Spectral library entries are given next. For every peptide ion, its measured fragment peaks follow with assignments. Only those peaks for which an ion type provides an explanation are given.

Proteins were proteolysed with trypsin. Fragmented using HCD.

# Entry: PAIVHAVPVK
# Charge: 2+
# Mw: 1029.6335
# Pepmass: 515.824
MZ & I & annotation \\
72.081 & 34 & Imm-V \\
84.081 & 63 & Imm-K-NH3 \\
86.097 & 78 & Imm-L/I \\
110.072 & 54 & Imm-H \\
129.102 & 61 & y1-H2O \\
130.086 & 47 & y1-NH3 \\
141.102 & 49 & a2 \\
143.118 & 11 & internal AV-CO \\
147.113 & 57 & y1 \\
157.133 & 6 & internal AI-CO \\
169.097 & 100 & b2 \\
169.133 & 28 & internal VP-CO \\
171.113 & 5 & internal AV \\
185.128 & 5 & internal AI \\
197.128 & 20 & internal VP \\
209.104 & 22 & internal HA \\
209.139 & 3 & internal VH-CO \\
237.134 & 12 & internal VH \\
246.181 & 9 & y2 \\
254.186 & 3 & a3 \\
259.658 & 15 & b5 2+ \\
282.181 & 32 & b3 \\
295.176 & 17 & b6 2+ \\
308.171 & 44 & internal VHA \\
325.702 & 9 & y6 2+ \\
343.237 & 40 & y3 \\
344.710 & 9 & b7 2+ \\
350.219 & 5 & internal IVH \\
353.256 & 5 & a4 \\
375.237 & 3 & y7 2+ \\
381.250 & 5 & b4 \\
407.239 & 13 & internal VHAV \\
421.256 & 14 & internal AIVH \\
513.340 & 6 & y5 \\
518.308 & 8 & b5 \\
589.346 & 20 & b6 \\
650.399 & 9 & y6 \\
688.414 & 11 & b7 \\
749.467 & 7 & y7 \\
Conf.: very strong

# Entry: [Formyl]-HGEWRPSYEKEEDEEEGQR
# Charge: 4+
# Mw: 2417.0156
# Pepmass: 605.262
MZ & I & annotation \\
166.061 & 72 & b1 \\
169.060 & 10 & internal GE-H2O \\
175.119 & 62 & y1 \\
186.087 & 15 & internal GQ \\
187.071 & 8 & internal GE \\
195.089 & 23 & a2 \\
205.072 & 12 & b2-H2O \\
217.082 & 11 & internal ED-CO \\
223.082 & 31 & b2 \\
227.067 & 8 & internal ED-H2O \\
240.134 & 27 & internal EK-H2O \\
241.082 & 31 & internal EE-H2O \\
245.077 & 17 & internal ED \\
258.144 & 6 & internal EK \\
259.092 & 14 & internal EE \\
286.151 & 10 & y2-NH3 \\
303.179 & 7 & y2 \\
324.129 & 17 & a3 \\
334.115 & 8 & b3-H2O \\
338.651 & 9 & b5-H2O 2+ \\
343.175 & 19 & y3-NH3 \\
347.657 & 9 & b5 2+ \\
352.125 & 24 & b3 \\
356.109 & 11 & internal EED-H2O \\
360.198 & 100 & y3 \\
374.120 & 6 & internal EED \\
471.231 & 19 & y4-H2O \\
472.227 & 11 & internal EWR \\
477.199 & 7 & internal PSYE \\
489.241 & 83 & y4 \\
512.226 & 11 & b8-H2O 2+ \\
521.234 & 7 & b8 2+ \\
529.249 & 12 & internal GEWR \\
538.209 & 6 & b4 \\
576.745 & 29 & b9-H2O 2+ \\
585.753 & 24 & b9 2+ \\
600.275 & 21 & y5-H2O \\
618.283 & 58 & y5 \\
640.796 & 8 & b10-H2O 2+ \\
694.307 & 10 & b5 \\
705.318 & 10 & b11-H2O 2+ \\
729.314 & 28 & y6-H2O \\
747.327 & 43 & y6 \\
844.344 & 6 & y7-H2O \\
862.353 & 37 & y7 \\
973.387 & 8 & y8-H2O \\
991.399 & 23 & y8 \\
1120.441 & 14 & y9 \\
1142.505 & 10 & a9 \\
1170.496 & 17 & b9 \\
Conf.: strong